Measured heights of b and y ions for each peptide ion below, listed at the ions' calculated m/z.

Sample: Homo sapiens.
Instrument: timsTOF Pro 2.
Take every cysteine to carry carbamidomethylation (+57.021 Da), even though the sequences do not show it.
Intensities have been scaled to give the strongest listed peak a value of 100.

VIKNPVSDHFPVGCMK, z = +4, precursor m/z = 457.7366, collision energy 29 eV
<pre>
691.327  100 <y6>
455.298  84 <b4>
687.321  60 <y12^2>
495.205  60 <y4>
213.160  54 <b2>
838.395  50 <y7>
853.478  34 <b8>
841.413  33 <b15^2>
1177.513  25 <y10>
</pre>

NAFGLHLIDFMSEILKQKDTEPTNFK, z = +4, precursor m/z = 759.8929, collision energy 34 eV
<pre>
724.891  100 <y12^2>
668.349  80 <y11^2>
1086.038  68 <y18^2>
333.156  66 <b3>
606.325  64 <y5>
889.470  63 <y15^2>
794.895  62 <b14^2>
604.301  59 <y10^2>
781.433  58 <y13^2>
845.954  53 <y14^2>
981.515  51 <b9>
1335.690  48 <y11>
954.990  48 <y16^2>
951.442  47 <y8>
640.320  45 <b6>
738.353  44 <b13^2>
1216.120  44 <b21^2>
1128.584  42 <b10>
408.224  41 <y3>
564.795  40 <b10^2>
753.404  39 <b7>
1079.537  33 <y9>
1259.624  28 <b11>
735.367  26 <y6>
1207.595  24 <y10>
836.415  11 <y7>
1475.699  11 <b13>
1028.525  6 <y17^2>
</pre>

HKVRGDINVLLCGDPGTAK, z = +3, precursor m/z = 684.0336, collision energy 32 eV
<pre>
805.351  100 <y8>
566.833  85 <b10^2>
510.291  82 <b9^2>
789.414  73 <b14^2>
623.375  63 <b11^2>
459.721  58 <y9^2>
403.179  52 <y8^2>
645.320  52 <y7>
403.735  51 <b7^2>
473.272  50 <y5>
892.970  47 <y17^2>
460.757  44 <b8^2>
565.797  44 <y11^2>
266.161  42 <b2>
679.361  37 <y13^2>
1132.659  36 <b10>
703.390  36 <b12^2>
952.494  35 <b18^2>
516.263  35 <y10^2>
806.463  35 <b7>
521.331  30 <b4>
1019.574  26 <b9>
588.299  20 <y6>
918.435  20 <y9>
693.379  19 <b6>
920.506  15 <b8>
1031.519  11 <y10>
1130.587  8 <y11>
</pre>

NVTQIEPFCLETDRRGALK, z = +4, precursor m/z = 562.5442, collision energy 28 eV
<pre>
902.972  100 <y15^2>
781.909  87 <y13^2>
350.732  56 <y6^2>
523.291  46 <y9^2>
782.404  43 <b7>
579.833  43 <y10^2>
846.430  43 <y14^2>
733.383  42 <y12^2>
214.119  39 <b2>
700.458  39 <y6>
458.770  36 <y8^2>
556.309  32 <b5>
443.225  27 <b4>
815.485  22 <y7>
685.352  21 <b6>
659.848  7 <y11^2>
</pre>

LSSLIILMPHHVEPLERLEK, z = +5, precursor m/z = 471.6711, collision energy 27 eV
<pre>
742.404  100 <y12^2>
693.878  76 <y11^2>
864.467  74 <y14^2>
545.341  65 <y4>
884.520  60 <y7>
401.239  47 <b4>
1249.690  41 <y10>
1013.563  35 <y8>
</pre>

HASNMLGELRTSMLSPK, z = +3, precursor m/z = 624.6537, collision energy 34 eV
<pre>
814.898  100 <b15^2>
516.797  57 <y9^2>
609.829  52 <y11^2>
666.371  45 <y12^2>
649.320  42 <b12^2>
244.166  42 <y2>
867.948  41 <y16^2>
771.382  41 <b14^2>
209.103  39 <b2>
832.429  37 <y15^2>
382.205  36 <y7^2>
919.503  35 <y8>
331.198  31 <y3>
840.367  16 <b8>
863.424  10 <b16^2>
1210.600  9 <b11>
654.303  5 <b6>
</pre>

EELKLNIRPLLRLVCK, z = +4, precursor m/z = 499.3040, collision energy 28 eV
<pre>
499.813  100 <y8^2>
634.405  78 <y10^2>
500.271  75 <b4>
691.427  60 <y11^2>
372.177  52 <b3>
812.016  49 <y13^2>
727.398  38 <b6>
998.618  21 <y8>
747.969  7 <y12^2>
</pre>

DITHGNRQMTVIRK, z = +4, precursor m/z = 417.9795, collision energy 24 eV
<pre>
601.843  100 <y10^2>
461.728  88 <b8^2>
416.298  84 <y3>
573.332  70 <y9^2>
303.214  65 <y2>
577.772  61 <b10^2>
515.366  51 <y4>
875.513  51 <y7>
616.414  48 <y5>
527.248  43 <b9^2>
627.306  42 <b11^2>
747.455  40 <y6>
516.311  13 <y8^2>
</pre>

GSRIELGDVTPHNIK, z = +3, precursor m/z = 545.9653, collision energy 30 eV
<pre>
828.421  100 <b8>
688.849  82 <b13^2>
547.304  77 <y10^2>
514.772  75 <b10^2>
608.352  75 <y5>
709.399  66 <y6>
543.289  57 <b5>
808.468  57 <y7>
927.489  52 <b9>
980.516  52 <y9>
404.737  50 <y7^2>
462.251  47 <y8^2>
511.299  41 <y4>
1028.537  41 <b10>
414.714  40 <b8^2>
464.248  36 <b9^2>
713.394  36 <b7>
374.240  36 <y3>
563.299  29 <b11^2>
656.373  29 <b6>
1093.600  29 <y10>
304.679  9 <y5^2>
</pre>

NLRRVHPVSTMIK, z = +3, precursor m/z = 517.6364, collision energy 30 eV
<pre>
646.356  100 <b11^2>
580.836  45 <b10^2>
702.898  25 <b12^2>
530.312  16 <b9^2>
486.796  13 <b8^2>
388.736  12 <b6^2>
270.672  10 <b4^2>
290.162  9 <y5^2>
678.385  9 <y6>
776.464  9 <b6>
912.497  8 <y8>
540.336  8 <b4>
775.438  7 <y7>
584.337  7 <y10^2>
388.223  6 <y7^2>
579.317  5 <y5>
384.235  5 <b3>
260.197  5 <y2>
639.405  5 <b5>
437.262  2 <b7^2>
</pre>

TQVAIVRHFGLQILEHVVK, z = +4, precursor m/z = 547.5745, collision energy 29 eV
<pre>
710.409  100 <y12^2>
675.886  78 <b12^2>
930.054  68 <y16^2>
419.263  65 <y7^2>
362.721  64 <y6^2>
611.351  61 <y5>
568.345  60 <y10^2>
788.970  58 <b14^2>
853.491  46 <b15^2>
611.856  45 <b11^2>
894.536  41 <y15^2>
329.182  40 <b3>
837.519  39 <y7>
482.309  37 <y4>
400.219  36 <b4>
724.435  35 <y6>
246.181  33 <y2>
732.428  32 <b13^2>
612.372  30 <b6>
230.114  27 <b2>
965.578  27 <y8>
1135.683  12 <y10>
</pre>

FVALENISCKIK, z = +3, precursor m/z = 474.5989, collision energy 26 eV
<pre>
588.326  100 <y10^2>
552.808  92 <y9^2>
318.181  72 <y5^2>
496.266  66 <y8^2>
635.354  65 <y5>
1162.593  63 <b10>
247.144  62 <b2>
548.323  55 <y4>
560.308  53 <b5>
637.860  50 <y11^2>
991.524  48 <y8>
748.439  41 <y6>
431.265  40 <b4>
1104.608  27 <y9>
862.482  25 <y7>
318.181  16 <b3>
</pre>